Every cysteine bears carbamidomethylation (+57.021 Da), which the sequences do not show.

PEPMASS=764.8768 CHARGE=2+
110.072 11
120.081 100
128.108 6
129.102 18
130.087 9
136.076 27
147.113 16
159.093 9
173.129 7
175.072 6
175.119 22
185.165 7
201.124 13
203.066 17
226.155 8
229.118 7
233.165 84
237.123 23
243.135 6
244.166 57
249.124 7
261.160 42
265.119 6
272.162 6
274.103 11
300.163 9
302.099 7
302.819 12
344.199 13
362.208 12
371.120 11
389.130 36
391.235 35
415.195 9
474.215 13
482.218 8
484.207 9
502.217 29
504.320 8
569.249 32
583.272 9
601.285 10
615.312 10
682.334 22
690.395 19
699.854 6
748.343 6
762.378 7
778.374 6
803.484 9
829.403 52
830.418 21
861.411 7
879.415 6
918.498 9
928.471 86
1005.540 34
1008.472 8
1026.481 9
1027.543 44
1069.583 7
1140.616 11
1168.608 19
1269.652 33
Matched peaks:
175.119  y1 +R
482.218  y3 +CF
569.249  y4 +S
682.334  y5 +L
829.403  y6 +F
928.471  y7 +V
1027.543  y8 +V
1140.616  y9 +L
203.066  b2 +SD
274.103  b3 +A
389.130  b4 +D
502.217  b5 +L
601.285  b6 +V
371.120  b4-H2O
484.207  b5-H2O
583.272  b6-H2O
175.072  a2
173.129  int. LS-CO
201.124  int. LS
229.118  int. DL
302.099  int. DAD
120.081  immonium F
Match: SDADLVVFLSCFR
Probability correct: 0.99
Also possible: none in contention
Precursor error: -0.1 ppm; Intensity explained: 45%; Backbone bonds with an ion: 10 of 12; Observed mass: 1527.739 Da; Residues the ladder does not order: S1-D2, C11-F12
Probably co-isolated: LFTYSDIWLFPK, 2+, precursor 765.41. Ions: y1 147.113, y2 244.166, b2 261.160, b3 362.208, y3 391.235, y4 504.320, y5 690.395, y6 803.484, y8 1005.540, y9 1168.608, y10 1269.652

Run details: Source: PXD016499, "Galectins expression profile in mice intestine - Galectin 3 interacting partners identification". The sample comes from Mus musculus. Protease: trypsin. The spectra were recorded with HCD fragmentation.